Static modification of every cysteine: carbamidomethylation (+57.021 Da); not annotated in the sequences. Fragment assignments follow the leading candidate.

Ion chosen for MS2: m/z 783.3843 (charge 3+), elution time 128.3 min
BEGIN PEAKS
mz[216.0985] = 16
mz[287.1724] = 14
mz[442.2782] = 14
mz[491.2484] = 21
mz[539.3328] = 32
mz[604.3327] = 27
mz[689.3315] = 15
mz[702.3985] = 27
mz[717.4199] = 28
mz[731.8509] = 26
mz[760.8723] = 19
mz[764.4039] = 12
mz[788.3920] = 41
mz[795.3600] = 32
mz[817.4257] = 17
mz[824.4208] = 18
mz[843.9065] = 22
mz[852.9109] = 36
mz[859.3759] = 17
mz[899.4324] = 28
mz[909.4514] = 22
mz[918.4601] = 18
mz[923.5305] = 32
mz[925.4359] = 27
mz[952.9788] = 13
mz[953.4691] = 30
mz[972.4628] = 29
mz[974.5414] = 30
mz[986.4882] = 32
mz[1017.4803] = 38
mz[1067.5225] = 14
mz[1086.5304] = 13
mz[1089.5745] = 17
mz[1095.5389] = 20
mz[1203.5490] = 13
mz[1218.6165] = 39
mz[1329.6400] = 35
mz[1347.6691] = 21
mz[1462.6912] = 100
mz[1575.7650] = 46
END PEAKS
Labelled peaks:
491.2484  y(4)
604.3327  y(5) +I
717.4199  y(6) +I
974.5414  y(8) +EK
1089.5745  y(9) +D
1218.6165  y(10) +E
1347.6691  y(11) +E
1462.6912  y(12) +D
731.8509  y(12)++
1575.7650  y(13) +L
788.3920  y(13)++
852.9109  y(14)++ +E
909.4514  y(15)++ +L
952.9788  y(16)++ +S
1017.4803  y(17)++ +E
1095.5389  y(19)++ +GV
216.0985  b(3) +TGG
986.4882  b(18)++
1329.6400  y(11)-H2O
843.9065  y(14)-H2O++
1086.5304  y(19)-H2O++
Ranked matches:
1. TGGVESLELDEEDEKIINETK 0.99
Calculated monoisotopic mass: 2347.1278 Da | Precursor error: +1.4 ppm | Backbone bonds with an ion: 16 of 20 | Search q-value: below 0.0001 | Source protein: peptidylprolyl isomerase (BN1205_099250, B6K996) | Position in protein: 293-313 | Neutral mass: 2347.131 Da | Residues whose order the peaks leave open: T1-G2, E14-K15, E19-K21

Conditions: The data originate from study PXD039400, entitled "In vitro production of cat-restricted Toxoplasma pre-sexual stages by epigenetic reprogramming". The study's record names Homo sapiens and Toxoplasma gondii RH. Experimental condition: strain: RH AP2XII-1 mAID / AP2XI-2 mAID; material: infected human foreskin fibroblast cells; genotype: AP2XII-1 and AP2XI-2 conditional double knockdown (auxin-inducible degron); treatment: indole-3-acetic acid (AP2 depletion); time: 48 h; medium: DMEM with 10% fetal bovine serum. The digest was prepared with trypsin. Mass spectrometer: Q Exactive HF.